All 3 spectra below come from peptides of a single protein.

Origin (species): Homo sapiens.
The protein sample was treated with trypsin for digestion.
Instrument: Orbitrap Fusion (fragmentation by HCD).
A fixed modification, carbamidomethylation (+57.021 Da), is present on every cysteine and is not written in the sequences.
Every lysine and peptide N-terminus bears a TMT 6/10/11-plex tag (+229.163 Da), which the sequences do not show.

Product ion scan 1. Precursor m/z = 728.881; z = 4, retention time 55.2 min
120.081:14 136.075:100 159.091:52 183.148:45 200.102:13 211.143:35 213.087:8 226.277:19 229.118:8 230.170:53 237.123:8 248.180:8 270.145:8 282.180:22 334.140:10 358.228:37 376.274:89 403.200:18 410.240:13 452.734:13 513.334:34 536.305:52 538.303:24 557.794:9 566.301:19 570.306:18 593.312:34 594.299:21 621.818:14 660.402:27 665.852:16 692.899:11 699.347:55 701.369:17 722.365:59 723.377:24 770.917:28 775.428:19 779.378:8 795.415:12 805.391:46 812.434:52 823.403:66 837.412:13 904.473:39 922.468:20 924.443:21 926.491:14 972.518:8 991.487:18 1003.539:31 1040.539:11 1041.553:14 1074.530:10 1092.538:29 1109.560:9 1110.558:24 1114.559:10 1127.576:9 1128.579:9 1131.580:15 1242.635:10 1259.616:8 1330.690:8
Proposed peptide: TFDETVSTYVPLAQQVEDFHK (0.99)
Ion assignments: imm. F (120.081) | imm. Y (136.075) | int(PL-CO) (183.148) | int(AQ) (200.102) | int(PL) (211.143) | int(VE) (229.118) | intact tag (230.170) | int(PLA) (282.180) | y_1 (376.274) | int(PLAQ) (410.240) | y_5 2+ (452.734) | y_2 (513.334) | y_7-NH3 2+ (557.794) | y_7 2+ (566.301) | b_3 (593.312) | y_8-NH3 2+ (621.818) | y_3 (660.402) | y_9 2+ (665.852) | y_11 2+ (770.917) | y_4 (775.428) | b_5-H2O (805.391) | b_5 (823.403) | y_5 (904.473) | b_6 (922.468) | b_7-H2O (991.487) | y_6 (1003.539) | b_8-H2O (1092.538) | b_8 (1110.558) | y_7-NH3 (1114.559) | y_8-NH3 (1242.635) | y_9 (1330.690)

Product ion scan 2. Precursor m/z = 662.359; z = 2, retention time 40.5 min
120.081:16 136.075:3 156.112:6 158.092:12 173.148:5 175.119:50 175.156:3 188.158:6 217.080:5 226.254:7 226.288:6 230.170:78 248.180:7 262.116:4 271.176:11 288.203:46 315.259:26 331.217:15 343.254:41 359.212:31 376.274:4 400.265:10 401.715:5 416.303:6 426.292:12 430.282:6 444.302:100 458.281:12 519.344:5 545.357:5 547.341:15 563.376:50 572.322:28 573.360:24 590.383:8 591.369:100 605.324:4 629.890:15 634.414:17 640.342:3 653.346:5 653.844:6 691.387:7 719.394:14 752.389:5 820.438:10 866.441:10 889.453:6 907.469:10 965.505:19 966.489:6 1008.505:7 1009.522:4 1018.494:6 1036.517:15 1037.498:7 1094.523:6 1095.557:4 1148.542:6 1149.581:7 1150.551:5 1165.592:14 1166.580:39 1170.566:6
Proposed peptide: EVNFTSELR (0.99)
Ion assignments: imm. F (120.081) | y_1-NH3 (158.092) | y_1 (175.119) | intact tag (230.170) | y_2-NH3 (271.176) | y_2 (288.203) | a_1 (331.217) | b_1 (359.212) | a_2 (430.282) | b_2 (458.281) | b_3 (572.322) | y_5 (605.324) | precursor-H2O 2+ (653.346) | precursor-NH3 2+ (653.844) | b_4 (719.394) | y_6 (752.389) | b_5 (820.438) | y_7 (866.441) | b_6-H2O (889.453) | b_6 (907.469) | y_8 (965.505) | b_7-H2O (1018.494) | b_7 (1036.517)

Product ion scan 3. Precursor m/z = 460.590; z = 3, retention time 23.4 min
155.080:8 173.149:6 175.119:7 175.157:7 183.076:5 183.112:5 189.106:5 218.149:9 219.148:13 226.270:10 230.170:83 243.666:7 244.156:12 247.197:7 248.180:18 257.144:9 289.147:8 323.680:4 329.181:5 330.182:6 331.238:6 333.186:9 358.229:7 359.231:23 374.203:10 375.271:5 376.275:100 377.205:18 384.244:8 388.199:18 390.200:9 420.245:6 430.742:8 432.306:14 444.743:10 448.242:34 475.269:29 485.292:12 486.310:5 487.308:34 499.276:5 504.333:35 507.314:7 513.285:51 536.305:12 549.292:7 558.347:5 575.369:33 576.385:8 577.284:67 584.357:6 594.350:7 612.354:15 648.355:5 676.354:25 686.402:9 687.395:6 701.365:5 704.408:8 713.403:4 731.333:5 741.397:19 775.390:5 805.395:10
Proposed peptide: M[Oxidation]AEVEAQK (0.99)
Ion assignments: intact tag (230.170) | y_2-NH3 2+ (244.156) | y_1 (376.275) | b_1 (377.205) | b_2-CH4SO (384.244) | a_2 (420.245) | b_2 (448.242) | y_2-NH3 (487.308) | y_2 (504.333) | b_3-CH4SO (513.285) | a_3 (549.292) | y_3-NH3 (558.347) | y_3 (575.369) | b_3 (577.284) | b_4-CH4SO (612.354) | a_4 (648.355) | b_4 (676.354) | y_4-H2O (686.402) | y_4 (704.408) | b_5-CH4SO (741.397) | b_5 (805.395)

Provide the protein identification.
Targeting protein for Xklp2 (TPX2, Q9ULW0).

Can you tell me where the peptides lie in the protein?
EVNFTSELR (280-288), TFDETVSTYVPLAQQVEDFHK (316-336), MAEVEAQK (678-685).

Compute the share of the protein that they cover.
The covered part amounts to 38 of 747 residues (5%).